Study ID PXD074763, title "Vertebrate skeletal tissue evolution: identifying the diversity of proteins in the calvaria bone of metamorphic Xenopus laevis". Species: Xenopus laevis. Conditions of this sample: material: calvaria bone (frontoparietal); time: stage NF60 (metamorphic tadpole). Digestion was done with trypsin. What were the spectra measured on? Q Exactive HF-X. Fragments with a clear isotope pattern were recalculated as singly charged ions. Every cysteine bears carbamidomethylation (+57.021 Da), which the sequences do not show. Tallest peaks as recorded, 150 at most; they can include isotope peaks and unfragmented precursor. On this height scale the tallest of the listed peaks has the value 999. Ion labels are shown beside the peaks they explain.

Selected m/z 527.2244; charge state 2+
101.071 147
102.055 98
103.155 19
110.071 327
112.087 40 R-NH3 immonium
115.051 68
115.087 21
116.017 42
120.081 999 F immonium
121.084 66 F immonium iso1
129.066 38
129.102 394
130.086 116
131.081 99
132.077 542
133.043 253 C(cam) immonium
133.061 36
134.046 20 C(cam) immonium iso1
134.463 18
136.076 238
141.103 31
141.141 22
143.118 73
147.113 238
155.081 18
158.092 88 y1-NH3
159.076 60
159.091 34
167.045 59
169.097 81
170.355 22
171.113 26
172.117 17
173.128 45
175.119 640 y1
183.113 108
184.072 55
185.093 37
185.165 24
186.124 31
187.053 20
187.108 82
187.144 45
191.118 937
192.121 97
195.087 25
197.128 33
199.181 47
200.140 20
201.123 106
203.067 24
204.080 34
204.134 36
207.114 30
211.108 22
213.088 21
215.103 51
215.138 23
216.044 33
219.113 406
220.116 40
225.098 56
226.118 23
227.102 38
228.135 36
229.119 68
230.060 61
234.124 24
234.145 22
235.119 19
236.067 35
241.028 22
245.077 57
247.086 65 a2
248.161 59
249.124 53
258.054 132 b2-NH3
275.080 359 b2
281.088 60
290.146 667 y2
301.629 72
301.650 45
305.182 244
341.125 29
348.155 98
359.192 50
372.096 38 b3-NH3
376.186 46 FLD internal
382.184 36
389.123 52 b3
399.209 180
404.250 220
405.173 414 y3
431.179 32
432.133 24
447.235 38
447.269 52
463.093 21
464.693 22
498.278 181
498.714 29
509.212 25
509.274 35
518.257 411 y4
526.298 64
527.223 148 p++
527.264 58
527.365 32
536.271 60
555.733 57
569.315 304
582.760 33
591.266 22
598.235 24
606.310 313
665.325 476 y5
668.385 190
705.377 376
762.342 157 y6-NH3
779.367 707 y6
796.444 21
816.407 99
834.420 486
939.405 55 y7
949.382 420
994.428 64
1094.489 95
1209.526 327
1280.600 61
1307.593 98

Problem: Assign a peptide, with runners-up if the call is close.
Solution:
1. NCNFLDDR | 99%

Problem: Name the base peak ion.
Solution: The peak at m/z 120.081 belongs to F immonium, i.e. the immonium ion of phenylalanine.

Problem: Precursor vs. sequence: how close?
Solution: The calculated m/z comes out at 527.2245, for an error of -0.3 ppm.

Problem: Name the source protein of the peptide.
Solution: Cystatin domain-containing protein (XELAEV_18029648mg, A0A974HHY9), residues 234 to 241; the same sequence is also encoded elsewhere (other genes: 3).

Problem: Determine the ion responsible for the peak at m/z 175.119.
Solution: At m/z 175.119 the ion is y1, which denotes the last residue (R), charge 1+.